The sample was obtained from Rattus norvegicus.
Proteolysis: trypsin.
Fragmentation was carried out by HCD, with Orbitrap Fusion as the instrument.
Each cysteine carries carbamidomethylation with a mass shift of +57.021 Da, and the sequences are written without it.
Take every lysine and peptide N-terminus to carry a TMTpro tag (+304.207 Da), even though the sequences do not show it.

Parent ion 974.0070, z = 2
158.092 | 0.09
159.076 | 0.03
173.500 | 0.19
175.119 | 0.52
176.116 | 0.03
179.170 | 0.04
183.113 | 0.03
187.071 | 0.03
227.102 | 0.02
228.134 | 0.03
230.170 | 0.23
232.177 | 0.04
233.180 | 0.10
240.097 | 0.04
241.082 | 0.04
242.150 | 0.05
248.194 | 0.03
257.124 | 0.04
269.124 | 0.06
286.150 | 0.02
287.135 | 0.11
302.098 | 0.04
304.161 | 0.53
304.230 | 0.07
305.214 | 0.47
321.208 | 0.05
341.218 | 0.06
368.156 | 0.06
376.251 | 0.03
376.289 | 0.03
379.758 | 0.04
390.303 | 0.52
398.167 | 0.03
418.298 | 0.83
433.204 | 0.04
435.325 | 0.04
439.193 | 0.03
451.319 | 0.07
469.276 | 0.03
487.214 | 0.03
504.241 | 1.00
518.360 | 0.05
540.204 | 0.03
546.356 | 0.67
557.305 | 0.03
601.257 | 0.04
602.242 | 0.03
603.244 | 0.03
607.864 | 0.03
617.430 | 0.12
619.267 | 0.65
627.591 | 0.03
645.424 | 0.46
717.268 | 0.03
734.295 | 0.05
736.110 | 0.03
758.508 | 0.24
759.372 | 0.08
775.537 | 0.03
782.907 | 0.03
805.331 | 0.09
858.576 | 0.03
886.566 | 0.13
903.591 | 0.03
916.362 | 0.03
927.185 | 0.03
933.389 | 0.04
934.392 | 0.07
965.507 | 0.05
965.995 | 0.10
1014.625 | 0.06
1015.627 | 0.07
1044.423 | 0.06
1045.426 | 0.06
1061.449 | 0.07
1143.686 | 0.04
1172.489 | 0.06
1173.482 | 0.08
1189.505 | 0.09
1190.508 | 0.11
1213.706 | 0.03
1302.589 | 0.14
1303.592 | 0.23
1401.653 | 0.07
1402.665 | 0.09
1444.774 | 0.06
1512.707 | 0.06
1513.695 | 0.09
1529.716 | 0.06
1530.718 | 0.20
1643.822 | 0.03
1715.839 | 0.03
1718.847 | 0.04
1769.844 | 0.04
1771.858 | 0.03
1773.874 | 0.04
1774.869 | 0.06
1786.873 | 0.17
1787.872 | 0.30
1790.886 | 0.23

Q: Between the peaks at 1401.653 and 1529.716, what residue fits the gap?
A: The spacing of 128.063 matches glutamine (Q), whose residue mass is 128.059.

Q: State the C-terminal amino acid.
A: Arginine, written R.

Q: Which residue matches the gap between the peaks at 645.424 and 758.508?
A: Between the peaks lies a gap of 113.084, matching leucine or isoleucine (L/I), for which the residue mass is 113.084.

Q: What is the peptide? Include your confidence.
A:
1. IQVLQQQADDAEER - 99%

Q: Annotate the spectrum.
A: y1 = 175.12 | y2 = 304.16 | y3 = 433.20 | y4 = 504.24 | y5 = 619.27 | y6 = 734.30 | y7 = 805.33 | y8 = 933.39 | y9 = 1061.45 | y10 = 1189.51 | y11 = 1302.59 | y12 = 1401.65 | y13 = 1529.72 | b1 = 418.30 | b2 = 546.36 | b3 = 645.42 | b4 = 758.51 | b5 = 886.57 | b6 = 1014.63 | y1-NH3 = 158.09 | y2-H2O = 286.15 | y2-NH3 = 287.14 | y4-NH3 = 487.21 | y5-H2O = 601.26 | y5-NH3 = 602.24 | y6-NH3 = 717.27 | y8-NH3 = 916.36 | y9-NH3 = 1044.42 | y10-NH3 = 1172.49 | a1 = 390.30 | a2 = 518.36 | a3 = 617.43 | a5 = 858.58 | internal AD-CO = 159.08 | internal AD = 187.07 | internal QV = 228.13 | internal LQ = 242.15 | internal QQ = 257.12 | internal ADD = 302.10 | internal QVL = 341.22 | internal QVLQ = 469.28 | cleaved tag = 305.21 | b6 isotope = 1015.63 | y9-NH3 isotope = 1045.43 | y10 isotope = 1190.51 | y12 isotope = 1402.67

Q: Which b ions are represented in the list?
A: b1, b2, b3, b4, b5 and b6.

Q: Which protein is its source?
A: Tropomyosin alpha-3 chain (Tpm3, Q63610), residues 14 to 27; number of other genes with the same peptide: 1.